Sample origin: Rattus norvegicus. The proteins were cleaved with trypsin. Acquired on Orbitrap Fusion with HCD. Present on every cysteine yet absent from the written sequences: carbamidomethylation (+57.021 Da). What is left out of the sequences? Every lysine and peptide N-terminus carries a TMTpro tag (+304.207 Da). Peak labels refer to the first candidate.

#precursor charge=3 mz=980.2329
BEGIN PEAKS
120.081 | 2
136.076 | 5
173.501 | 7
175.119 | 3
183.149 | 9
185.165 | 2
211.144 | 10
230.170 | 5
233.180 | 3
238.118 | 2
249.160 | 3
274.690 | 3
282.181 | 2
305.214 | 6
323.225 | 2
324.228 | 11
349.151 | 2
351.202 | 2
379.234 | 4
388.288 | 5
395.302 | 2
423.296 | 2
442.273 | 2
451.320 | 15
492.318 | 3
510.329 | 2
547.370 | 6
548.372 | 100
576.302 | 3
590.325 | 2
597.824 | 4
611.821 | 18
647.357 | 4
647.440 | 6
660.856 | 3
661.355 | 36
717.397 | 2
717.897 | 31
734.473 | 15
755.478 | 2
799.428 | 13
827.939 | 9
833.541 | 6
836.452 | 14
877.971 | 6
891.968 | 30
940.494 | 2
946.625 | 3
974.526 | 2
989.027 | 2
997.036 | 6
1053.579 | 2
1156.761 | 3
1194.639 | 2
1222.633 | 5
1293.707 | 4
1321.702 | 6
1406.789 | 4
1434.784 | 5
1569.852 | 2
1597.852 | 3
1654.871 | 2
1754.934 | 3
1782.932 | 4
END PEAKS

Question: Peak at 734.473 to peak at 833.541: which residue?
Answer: Between the peaks lies a gap of 99.068, matching valine (V), for which the residue mass is 99.068.

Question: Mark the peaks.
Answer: 451.32 -> y1, 548.37 -> y2, 274.69 -> y2^2, 647.44 -> y3, 734.47 -> y4, 833.54 -> y5, 946.63 -> y6, 1156.76 -> y8, 576.30 -> b9^2, 1222.63 -> b10, 611.82 -> b10^2, 1321.70 -> b11, 661.36 -> b11^2, 1434.78 -> b12, 717.90 -> b12^2, 1597.85 -> b13, 799.43 -> b13^2, 1654.87 -> b14, 827.94 -> b14^2, 1782.93 -> b15, 891.97 -> b15^2, 940.49 -> b16^2, 997.04 -> b17^2, 1053.58 -> b18^2, 1194.64 -> a10, 1293.71 -> a11, 1406.79 -> a12, 1569.85 -> a13, 1754.93 -> a15, 183.15 -> PL-28 internal, 211.14 -> PL internal, 324.23 -> PLL internal, 349.15 -> YGQ internal, 423.30 -> PLLV internal, 510.33 -> PLLVS internal, 136.08 -> imm. Y, 305.21 -> intact tag

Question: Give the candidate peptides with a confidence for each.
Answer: SRPSSTSSGAVLYGQPLLVSVPK [99%]

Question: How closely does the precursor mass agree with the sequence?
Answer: Taking 980.2334 as the calculated m/z, the error equals -0.5 ppm.

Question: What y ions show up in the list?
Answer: y1, y2, y3, y4, y5, y6 and y8.

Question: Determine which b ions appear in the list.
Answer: b9, b10, b11, b12, b13, b14, b15, b16, b17 and b18.